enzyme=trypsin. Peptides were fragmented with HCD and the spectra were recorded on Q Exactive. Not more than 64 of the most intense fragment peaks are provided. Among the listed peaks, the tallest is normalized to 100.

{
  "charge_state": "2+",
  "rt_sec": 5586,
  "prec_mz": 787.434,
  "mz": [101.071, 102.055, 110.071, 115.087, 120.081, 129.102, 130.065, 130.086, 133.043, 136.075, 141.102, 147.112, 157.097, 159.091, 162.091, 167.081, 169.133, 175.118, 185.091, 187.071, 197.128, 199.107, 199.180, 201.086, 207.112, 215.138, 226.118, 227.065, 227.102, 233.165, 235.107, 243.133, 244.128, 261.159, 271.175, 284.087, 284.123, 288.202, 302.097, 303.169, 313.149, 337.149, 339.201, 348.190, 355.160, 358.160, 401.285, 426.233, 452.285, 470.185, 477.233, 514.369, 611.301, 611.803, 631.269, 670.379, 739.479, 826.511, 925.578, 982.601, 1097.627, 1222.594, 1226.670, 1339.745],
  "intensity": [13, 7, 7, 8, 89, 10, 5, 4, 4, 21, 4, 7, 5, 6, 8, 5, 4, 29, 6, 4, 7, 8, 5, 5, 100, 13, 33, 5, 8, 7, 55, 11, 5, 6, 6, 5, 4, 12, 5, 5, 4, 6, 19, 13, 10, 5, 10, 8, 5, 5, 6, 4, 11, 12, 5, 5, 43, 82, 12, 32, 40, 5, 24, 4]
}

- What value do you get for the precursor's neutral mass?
  1572.853 Da, which is the difference m/z − 1.00728 multiplied by 2.

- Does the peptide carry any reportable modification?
  None.

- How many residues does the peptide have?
  Peptide length = 14 residues.

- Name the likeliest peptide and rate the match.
  SFIEDGVSPQLIIR
How sure: very high

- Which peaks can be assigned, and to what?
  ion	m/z
Q immonium	101.07
E immonium	102.06
F immonium	120.08
int(GV-28)	129.10
int(GV)	157.10
int(SP-18)	167.08
y1	175.12
int(SP)	185.09
a2	207.11
int(IE-28)	215.14
int(PQ)	226.12
int(FI-28)	233.17
b2	235.11
int(IE)	243.13
int(GVS)	244.13
int(FI)	261.16
y2-17	271.18
int(EDG-18)	284.09
y2	288.20
int(EDG)	302.10
int(SPQ)	313.15
int(PQL)	339.20
b3	348.19
int(IED)	358.16
y3	401.29
int(SPQL)	426.23
int(PQLI)	452.29
b4	477.23
y4	514.37
b6-18	631.27
y12^2	670.38
y6	739.48
y7	826.51
y8	925.58
y9	982.60
y10	1097.63
y11	1226.67
y12	1339.75

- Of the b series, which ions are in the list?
  b2, b3 and b4.

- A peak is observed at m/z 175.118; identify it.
  Identity of m/z 175.118: y1 - the last residue (R), charge 1+.